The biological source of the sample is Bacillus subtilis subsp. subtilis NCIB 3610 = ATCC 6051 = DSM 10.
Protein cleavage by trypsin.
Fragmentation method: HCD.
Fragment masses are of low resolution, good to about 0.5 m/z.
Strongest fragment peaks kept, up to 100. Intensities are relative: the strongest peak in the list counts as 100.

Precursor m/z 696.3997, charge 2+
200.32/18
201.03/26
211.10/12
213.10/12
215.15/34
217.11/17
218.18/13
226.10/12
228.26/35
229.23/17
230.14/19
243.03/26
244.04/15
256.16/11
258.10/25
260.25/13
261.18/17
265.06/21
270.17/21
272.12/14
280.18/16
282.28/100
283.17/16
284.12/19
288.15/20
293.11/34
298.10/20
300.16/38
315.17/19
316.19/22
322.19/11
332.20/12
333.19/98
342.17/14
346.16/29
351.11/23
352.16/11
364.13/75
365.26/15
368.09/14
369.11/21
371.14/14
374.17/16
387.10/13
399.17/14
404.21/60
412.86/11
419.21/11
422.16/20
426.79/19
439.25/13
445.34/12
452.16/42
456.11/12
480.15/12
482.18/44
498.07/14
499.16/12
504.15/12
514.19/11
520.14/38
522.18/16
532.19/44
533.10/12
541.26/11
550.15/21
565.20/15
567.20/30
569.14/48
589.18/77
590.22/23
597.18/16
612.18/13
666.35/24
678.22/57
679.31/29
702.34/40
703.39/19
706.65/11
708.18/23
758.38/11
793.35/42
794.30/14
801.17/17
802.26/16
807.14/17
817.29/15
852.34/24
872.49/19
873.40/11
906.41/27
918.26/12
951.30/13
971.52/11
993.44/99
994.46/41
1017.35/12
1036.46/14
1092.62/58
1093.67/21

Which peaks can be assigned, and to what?
y4 = 452.16 | y5 +I = 565.20 | y6 +N = 679.31 | y7 +N = 793.35 | y8 +I = 906.41 | y9 +S = 993.44 | y10 +V = 1092.62 | b3 +VSI = 300.16 | b4 +V = 399.17 | y2-17 = 201.03 | a3 = 272.12 | y7 M+1 = 794.30 | y9 M+1 = 994.46 | y10 M+1 = 1093.67

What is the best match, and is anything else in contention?
VSIVSINNISFAK [99%]